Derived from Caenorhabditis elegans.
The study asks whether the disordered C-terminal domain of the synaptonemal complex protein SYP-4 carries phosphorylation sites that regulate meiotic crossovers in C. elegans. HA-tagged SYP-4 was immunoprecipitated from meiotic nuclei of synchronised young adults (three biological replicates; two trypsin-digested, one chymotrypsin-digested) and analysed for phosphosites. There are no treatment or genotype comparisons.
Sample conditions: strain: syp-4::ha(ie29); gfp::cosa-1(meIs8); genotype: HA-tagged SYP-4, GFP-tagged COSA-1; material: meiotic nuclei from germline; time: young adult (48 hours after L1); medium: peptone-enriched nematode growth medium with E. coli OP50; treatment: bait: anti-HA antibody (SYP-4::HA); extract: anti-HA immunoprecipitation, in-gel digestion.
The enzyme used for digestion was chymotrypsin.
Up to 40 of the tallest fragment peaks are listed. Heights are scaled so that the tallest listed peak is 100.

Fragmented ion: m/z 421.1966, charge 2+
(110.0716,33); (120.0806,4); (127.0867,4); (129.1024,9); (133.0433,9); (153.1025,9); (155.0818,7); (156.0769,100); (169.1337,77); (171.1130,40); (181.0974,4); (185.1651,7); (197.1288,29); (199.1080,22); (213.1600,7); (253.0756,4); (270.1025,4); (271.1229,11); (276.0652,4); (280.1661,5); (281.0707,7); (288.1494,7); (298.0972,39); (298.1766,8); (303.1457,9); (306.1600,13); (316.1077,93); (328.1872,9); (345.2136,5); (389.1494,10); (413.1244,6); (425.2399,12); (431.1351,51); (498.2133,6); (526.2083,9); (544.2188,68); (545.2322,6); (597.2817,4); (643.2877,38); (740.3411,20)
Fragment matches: 110.0716 is immonium H; 133.0433 is immonium C(cam); 156.0769 is y1; 169.1337 is int. PV-CO; 171.1130 is a2; 181.0974 is b2-H2O; 185.1651 is int. VL-CO; 197.1288 is int. PV; 199.1080 is b2; 213.1600 is int. VL; 276.0652 is int. DC(cam); 280.1661 is b3-H2O; 298.0972 is y2-H2O; 298.1766 is b3; 316.1077 is y2; 328.1872 is int. VLD; 389.1494 is int. LDC(cam); 413.1244 is y3-H2O; 425.2399 is int. PVLD; 431.1351 is y3; 526.2083 is y4-H2O; 544.2188 is y4; 643.2877 is y5; 740.3411 is y6
Likeliest peptide: TPVLDC(cam)H
P(correct): 0.99
Calculated mass: 840.3800 Da | Precursor error: -1.6 ppm | Backbone bonds with an ion: 6 of 6 | Specificity: one end was not made by the enzyme | Order not fixed by the main ion series: none